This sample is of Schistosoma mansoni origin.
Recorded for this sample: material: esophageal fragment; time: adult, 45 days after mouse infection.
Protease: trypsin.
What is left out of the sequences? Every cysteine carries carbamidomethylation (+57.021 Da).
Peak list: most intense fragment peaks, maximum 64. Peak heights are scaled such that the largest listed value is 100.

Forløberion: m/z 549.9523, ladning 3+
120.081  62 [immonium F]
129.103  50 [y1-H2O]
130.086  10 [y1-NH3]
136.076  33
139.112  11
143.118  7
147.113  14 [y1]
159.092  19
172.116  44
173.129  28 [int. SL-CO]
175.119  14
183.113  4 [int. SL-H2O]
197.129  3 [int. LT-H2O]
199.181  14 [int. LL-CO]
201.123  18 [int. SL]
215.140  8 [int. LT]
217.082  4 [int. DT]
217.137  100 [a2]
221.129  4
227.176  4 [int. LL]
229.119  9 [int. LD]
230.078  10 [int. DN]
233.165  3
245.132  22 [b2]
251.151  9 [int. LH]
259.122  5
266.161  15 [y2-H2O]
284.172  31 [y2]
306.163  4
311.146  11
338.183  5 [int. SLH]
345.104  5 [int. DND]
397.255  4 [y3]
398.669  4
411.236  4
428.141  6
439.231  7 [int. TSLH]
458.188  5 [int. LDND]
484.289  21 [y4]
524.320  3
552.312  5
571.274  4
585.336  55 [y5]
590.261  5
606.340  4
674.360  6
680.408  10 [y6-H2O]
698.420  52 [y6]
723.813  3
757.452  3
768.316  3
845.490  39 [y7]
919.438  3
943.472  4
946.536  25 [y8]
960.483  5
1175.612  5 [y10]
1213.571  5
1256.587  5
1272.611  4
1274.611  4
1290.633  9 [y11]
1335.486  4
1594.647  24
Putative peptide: MLLDNDTFLTSLHK
Match confidence: high
Lower-ranked matches: none close
Mods: none
Calculated mass: 1646.8338 Da
Precursor mass error: +0.8 ppm
Intensity explained: 71%
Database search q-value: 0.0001
Observed mass: 1646.835 Da
Order not shown by the fragments: M1-L2, N5-D6